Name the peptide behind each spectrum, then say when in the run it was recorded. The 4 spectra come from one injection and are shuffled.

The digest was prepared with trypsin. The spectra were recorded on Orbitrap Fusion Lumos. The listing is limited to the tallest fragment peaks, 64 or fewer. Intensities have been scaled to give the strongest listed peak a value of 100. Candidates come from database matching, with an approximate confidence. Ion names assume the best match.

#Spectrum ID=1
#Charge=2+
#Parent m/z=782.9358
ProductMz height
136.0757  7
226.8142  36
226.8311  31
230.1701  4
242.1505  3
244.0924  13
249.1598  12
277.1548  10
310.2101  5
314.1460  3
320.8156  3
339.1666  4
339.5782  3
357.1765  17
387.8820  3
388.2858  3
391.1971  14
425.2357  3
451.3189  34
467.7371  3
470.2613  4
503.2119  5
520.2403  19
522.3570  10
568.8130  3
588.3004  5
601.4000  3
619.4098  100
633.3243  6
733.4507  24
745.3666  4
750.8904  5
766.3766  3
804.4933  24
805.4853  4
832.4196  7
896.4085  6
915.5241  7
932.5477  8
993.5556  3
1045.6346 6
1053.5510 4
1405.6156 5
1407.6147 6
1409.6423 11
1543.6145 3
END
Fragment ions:
y3	619.41
y1	451.32
y5	804.49
y4	733.45
b4	520.24
int INE	357.18
b3	391.20
int NE	244.09
a2	249.16
b2	277.15
y2	522.36
y6	932.55
imm(Y)	136.08
y6-NH3	915.52
b7	832.42
b5	633.32
y7	1045.63
b4-NH3	503.21
int INE-H2O	339.17
int INEL	470.26
int LQ	242.15
int QAN	314.15
y3-H2O	601.40
Peptide call: YINELQANPAK[TMTpro]
Estimated probability: 99%
Other possibilities: n/a
RT (min): 48.8

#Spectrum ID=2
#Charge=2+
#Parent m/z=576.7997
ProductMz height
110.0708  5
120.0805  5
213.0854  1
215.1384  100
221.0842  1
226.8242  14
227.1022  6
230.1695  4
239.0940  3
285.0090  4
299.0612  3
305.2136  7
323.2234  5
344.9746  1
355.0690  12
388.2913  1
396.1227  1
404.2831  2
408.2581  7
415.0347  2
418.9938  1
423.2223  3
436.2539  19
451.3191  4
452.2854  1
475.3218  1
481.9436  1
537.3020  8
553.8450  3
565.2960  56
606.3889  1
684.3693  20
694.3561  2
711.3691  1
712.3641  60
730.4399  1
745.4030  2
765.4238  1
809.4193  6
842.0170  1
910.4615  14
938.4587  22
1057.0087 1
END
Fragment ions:
y2	215.14
b3	712.36
b2	565.30
b5	938.46
a3	684.37
b1	436.25
a5	910.46
a2	537.30
tag ion	305.21
a1	408.26
int PE	227.10
b4	809.42
imm(F)	120.08
y4-H2O	423.22
b3-H2O	694.36
Peptide call: [TMTpro]-MEFPEPV
Estimated probability: 90%
Other possibilities: n/a
RT (min): 79.2

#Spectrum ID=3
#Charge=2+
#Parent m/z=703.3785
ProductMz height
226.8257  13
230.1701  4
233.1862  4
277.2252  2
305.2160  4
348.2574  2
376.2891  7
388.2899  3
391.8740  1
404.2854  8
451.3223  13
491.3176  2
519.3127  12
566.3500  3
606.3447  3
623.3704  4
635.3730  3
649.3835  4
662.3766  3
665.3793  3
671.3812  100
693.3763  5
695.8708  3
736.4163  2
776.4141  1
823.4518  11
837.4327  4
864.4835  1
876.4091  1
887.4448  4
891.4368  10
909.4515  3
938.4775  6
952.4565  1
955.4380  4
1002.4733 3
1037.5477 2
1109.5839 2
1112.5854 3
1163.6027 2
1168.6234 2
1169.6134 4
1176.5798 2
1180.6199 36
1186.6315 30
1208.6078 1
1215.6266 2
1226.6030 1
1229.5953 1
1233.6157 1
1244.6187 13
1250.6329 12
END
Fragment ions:
precursor-CH4SO++	671.38
y1	451.32
b2	519.31
y5-CH4SO	823.45
b6-CH4SO	891.44
b1	404.29
a1	376.29
y6-CH4SO	938.48
b4	693.38
y5	887.44
y3-CH4SO	649.38
b6	955.44
tag ion	305.22
a4	665.38
y2	566.35
b3	606.34
y6	1002.47
y4-CH4SO	736.42
a2	491.32
b5-CH4SO	776.41
Peptide call: [TMTpro]-VDSSM[Oxidation]N[Deamidated]K[TMTpro]
Estimated probability: 99%
Other possibilities: n/a
RT (min): 36.9

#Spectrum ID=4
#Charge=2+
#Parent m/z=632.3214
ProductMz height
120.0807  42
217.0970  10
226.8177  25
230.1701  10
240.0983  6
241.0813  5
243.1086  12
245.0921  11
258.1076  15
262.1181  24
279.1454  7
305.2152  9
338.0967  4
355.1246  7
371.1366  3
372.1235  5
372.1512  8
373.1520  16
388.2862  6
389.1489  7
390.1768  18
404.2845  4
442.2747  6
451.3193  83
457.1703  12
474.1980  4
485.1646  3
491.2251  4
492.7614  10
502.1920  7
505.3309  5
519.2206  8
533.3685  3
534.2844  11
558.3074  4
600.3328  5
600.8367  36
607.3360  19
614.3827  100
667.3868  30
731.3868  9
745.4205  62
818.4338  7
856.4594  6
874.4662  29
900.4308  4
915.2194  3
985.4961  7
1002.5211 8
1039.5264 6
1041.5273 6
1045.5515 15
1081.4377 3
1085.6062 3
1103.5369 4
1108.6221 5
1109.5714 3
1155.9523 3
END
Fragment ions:
y2	614.38
y1	451.32
y3	745.42
imm(F)	120.08
y4	874.47
b2	262.12
b3	390.18
b3-NH3	373.15
int QE	258.11
int NQ	243.11
b2-NH3	245.09
y5-H2O++	492.76
tag ion	305.22
int NQE	372.15
b4	519.22
y5	1002.52
int QEM	389.15
b4-NH3	502.19
y5-NH3	985.50
y4-H2O	856.46
int QE-H2O	240.10
a4	491.23
int QEM-H2O	371.14
Peptide call: FNQEMYK[TMTpro]
Estimated probability: 98%
Other possibilities: n/a
RT (min): 45.0